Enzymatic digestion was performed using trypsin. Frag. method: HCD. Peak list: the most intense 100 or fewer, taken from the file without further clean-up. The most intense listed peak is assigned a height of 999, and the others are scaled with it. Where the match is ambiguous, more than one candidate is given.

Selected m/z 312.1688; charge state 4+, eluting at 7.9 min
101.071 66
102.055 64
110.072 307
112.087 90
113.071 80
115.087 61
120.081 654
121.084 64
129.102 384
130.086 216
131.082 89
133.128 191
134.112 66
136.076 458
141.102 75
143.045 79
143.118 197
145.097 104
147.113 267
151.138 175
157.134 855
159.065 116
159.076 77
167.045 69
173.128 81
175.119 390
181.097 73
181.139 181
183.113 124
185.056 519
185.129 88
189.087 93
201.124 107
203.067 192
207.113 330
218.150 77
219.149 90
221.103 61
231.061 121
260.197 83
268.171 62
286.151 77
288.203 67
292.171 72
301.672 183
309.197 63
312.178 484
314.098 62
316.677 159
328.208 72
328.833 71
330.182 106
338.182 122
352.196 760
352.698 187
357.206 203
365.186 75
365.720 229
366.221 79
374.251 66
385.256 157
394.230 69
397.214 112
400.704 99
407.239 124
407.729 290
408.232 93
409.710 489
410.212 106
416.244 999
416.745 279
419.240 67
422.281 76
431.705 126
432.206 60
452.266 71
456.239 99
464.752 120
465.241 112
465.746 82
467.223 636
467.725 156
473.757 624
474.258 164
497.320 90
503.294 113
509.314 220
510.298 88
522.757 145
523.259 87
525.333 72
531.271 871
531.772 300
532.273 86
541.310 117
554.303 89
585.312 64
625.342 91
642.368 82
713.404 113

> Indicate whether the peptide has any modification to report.
No, none.

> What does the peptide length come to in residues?
11 residues in total.

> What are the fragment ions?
{"102.055": "E immonium", "112.087": "R-NH3 immonium", "129.102": "y1-H2O", "130.086": "y1-NH3", "147.113": "y1", "157.134": "a2", "185.129": "b2", "201.124": "y2-NH3", "218.150": "y2", "357.206": "y6-NH3++", "365.720": "y6++", "366.221": "y6++ M+1", "374.251": "y3", "407.239": "y7-H2O++", "407.729": "y7-NH3++", "408.232": "y7-NH3++ M+1", "416.244": "y7++", "416.745": "y7++ M+1", "464.752": "y8-H2O++", "465.241": "y8-NH3++", "465.746": "y8-NH3++ M+1", "473.757": "y8++", "474.258": "y8++ M+1", "503.294": "y4", "522.757": "y9-NH3++", "523.259": "y9-NH3++ M+1", "531.271": "y9++", "531.772": "y9++ M+1", "532.273": "y9++ M+2", "642.368": "y5-NH3", "713.404": "y6-NH3"}

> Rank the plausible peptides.
ALDDTARERAK
Assignment confidence: 99%

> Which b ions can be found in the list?
b2.